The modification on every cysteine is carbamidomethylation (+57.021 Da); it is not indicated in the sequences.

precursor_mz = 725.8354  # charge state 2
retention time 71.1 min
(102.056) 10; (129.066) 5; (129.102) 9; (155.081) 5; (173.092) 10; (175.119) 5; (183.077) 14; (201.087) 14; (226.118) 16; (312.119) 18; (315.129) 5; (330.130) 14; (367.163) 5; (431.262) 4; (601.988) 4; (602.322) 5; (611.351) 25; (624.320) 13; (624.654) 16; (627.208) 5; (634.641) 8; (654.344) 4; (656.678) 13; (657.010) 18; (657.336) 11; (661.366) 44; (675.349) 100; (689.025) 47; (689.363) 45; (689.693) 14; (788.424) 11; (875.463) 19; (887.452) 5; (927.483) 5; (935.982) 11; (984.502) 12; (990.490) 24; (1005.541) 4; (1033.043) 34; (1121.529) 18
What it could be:
- EAEMDSIPM(ox)GLNK (0.99)
Modified residues: oxidation on M9
Elemental formula: C59H99N15O23S2
Calculated monoisotopic mass: 1449.6480 Da
Cleavages seen: 7 of 12
Residues whose order the peaks leave open: E1-A2, P8-M9, G10-K13
Fragment matches: {"675.349": "y6", "611.351": "y6-CH4SO", "990.490": "y9", "875.463": "y8", "1121.529": "y10", "312.119": "b3-H2O", "201.087": "b2", "183.077": "b2-H2O", "330.130": "b3", "788.424": "y7", "102.056": "a1", "173.092": "a2", "129.102": "y1-H2O", "431.262": "y4"}

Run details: Derived from Homo sapiens. Conditions of this sample: strain: HEK293T; material: cells. Protein cleavage by trypsin. MS/MS fragmentation: HCD.